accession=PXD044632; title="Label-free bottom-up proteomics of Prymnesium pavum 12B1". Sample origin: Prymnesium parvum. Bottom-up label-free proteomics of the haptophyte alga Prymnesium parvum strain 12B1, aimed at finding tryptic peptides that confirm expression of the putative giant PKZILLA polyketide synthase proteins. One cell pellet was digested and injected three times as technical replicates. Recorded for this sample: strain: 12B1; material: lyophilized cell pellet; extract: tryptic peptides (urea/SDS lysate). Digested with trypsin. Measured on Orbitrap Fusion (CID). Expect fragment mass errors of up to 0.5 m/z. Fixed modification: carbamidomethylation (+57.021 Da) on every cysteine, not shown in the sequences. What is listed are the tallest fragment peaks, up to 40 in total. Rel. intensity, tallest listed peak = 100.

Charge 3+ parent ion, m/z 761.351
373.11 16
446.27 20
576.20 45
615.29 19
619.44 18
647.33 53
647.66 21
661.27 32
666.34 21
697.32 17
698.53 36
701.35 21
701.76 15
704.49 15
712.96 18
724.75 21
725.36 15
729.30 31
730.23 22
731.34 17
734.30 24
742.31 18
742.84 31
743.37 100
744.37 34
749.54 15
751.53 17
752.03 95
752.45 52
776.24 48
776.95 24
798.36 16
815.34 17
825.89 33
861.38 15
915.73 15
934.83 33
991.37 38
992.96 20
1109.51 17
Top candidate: NGEIM[+15.9949]AVPHPSAEASWAQNEK
Assignment confidence: probable
Next best: -
Formula: C97H148N28O34S
Calculated mass: 2281.0433 Da
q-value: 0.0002
Protein: Uncharacterized protein (AB1Y20_001252, A0AB34K793)
Protein positions: 20-40
Organism: Prymnesium parvum
Neutral mass: 2281.031 Da
Ions assigned:
373.11 16 y3-NH3
446.27 20 unknown
576.20 45 unknown
615.29 19 b6-NH3
619.44 18 unknown
647.33 53 unknown
647.66 21 unknown
661.27 32 unknown
666.34 21 b13-H2O^2
697.32 17 unknown
698.53 36 unknown
701.35 21 unknown
701.76 15 unknown
704.49 15 y19^3
712.96 18 unknown
724.75 21 unknown
725.36 15 unknown
729.30 31 unknown
730.23 22 unknown
731.34 17 unknown
734.30 24 unknown
742.31 18 unknown
742.84 31 unknown
743.37 100 unknown
744.37 34 unknown
749.54 15 unknown
751.53 17 unknown
752.03 95 unknown
752.45 52 unknown
776.24 48 y14^2
776.95 24 unknown
798.36 16 unknown
815.34 17 unknown
825.89 33 y15^2
861.38 15 y16^2
915.73 15 unknown
934.83 33 y17^2
991.37 38 y18^2
992.96 20 unknown
1109.51 17 unknown